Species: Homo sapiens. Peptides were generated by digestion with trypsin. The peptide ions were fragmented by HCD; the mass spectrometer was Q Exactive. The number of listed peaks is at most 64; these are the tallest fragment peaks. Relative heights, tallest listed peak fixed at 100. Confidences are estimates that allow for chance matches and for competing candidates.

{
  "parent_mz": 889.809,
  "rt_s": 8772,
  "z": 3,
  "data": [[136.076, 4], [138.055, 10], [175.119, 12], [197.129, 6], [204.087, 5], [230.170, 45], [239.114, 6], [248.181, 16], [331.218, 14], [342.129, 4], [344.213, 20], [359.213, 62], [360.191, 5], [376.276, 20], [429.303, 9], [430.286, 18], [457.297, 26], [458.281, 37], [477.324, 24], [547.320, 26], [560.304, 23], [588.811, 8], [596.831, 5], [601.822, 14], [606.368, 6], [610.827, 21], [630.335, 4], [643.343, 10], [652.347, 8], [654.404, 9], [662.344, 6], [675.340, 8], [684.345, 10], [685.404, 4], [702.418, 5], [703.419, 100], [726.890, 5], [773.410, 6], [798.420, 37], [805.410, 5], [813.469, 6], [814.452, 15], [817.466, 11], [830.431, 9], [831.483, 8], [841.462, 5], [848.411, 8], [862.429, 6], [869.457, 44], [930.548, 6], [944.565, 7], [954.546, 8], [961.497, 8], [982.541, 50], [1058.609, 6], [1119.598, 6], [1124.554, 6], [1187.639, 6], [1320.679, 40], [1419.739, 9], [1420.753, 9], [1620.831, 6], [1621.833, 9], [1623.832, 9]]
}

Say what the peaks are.
703.419 = y4, 982.541 = b7, 230.170 = whole tag, 869.457 = b6, 798.420 = b5, 457.297 = b2, 477.324 = y2, 560.304 = b8²⁺, 610.827 = b9²⁺, 344.213 = b1, 376.276 = y1, 814.452 = y5-NH3, 601.822 = b9-H2O²⁺, 684.345 = b10²⁺, 429.303 = a2, 954.546 = a7, 831.483 = y5, 675.340 = b10-H2O²⁺, 944.565 = y6, 606.368 = y3, 239.114 = int. HT, 1119.598 = b8, 813.469 = y5-H2O, 1187.639 = y8, 862.429 = b13²⁺, 1058.609 = y7, 841.462 = a6, 805.410 = b12²⁺, 685.404 = y4-H2O, 342.129 = int. PED

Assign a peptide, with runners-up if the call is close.
1) [TMT6plex]-NLPEDAIHTM[Oxidation]IENLQPETK[TMT6plex]: 0.99